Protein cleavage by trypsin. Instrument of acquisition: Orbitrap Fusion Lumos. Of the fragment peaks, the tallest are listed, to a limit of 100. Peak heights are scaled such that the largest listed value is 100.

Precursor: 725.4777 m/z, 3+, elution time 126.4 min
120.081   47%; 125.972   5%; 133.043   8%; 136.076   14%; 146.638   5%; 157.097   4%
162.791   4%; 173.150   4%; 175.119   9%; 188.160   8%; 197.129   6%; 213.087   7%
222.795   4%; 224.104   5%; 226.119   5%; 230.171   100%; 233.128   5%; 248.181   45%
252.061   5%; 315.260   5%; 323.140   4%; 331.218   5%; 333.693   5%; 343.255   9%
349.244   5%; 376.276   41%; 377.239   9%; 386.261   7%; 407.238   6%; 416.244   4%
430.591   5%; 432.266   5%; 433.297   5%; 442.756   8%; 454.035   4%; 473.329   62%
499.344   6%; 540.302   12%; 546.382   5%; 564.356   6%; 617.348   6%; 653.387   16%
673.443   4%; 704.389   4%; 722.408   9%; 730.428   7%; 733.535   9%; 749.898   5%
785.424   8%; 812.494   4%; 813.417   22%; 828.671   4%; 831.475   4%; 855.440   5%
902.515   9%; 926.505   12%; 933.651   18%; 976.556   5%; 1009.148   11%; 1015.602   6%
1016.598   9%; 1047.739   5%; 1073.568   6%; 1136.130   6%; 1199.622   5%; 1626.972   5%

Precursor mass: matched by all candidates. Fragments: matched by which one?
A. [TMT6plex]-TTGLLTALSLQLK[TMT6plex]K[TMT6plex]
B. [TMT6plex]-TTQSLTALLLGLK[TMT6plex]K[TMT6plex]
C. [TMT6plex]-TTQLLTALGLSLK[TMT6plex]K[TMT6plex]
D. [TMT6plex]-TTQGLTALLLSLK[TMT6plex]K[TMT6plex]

Answer: D
The number of matched b and y ions is 4 for A, 4 for B, 5 for C and 10 for D.

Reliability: confident
Interpreted peaks: {"230.171": "intact tag", "376.276": "y1", "933.651": "y4", "733.535": "y2", "902.515": "b7", "730.428": "b5", "1015.602": "b8", "617.348": "b4", "331.218": "b1", "432.266": "b2", "831.475": "b6"}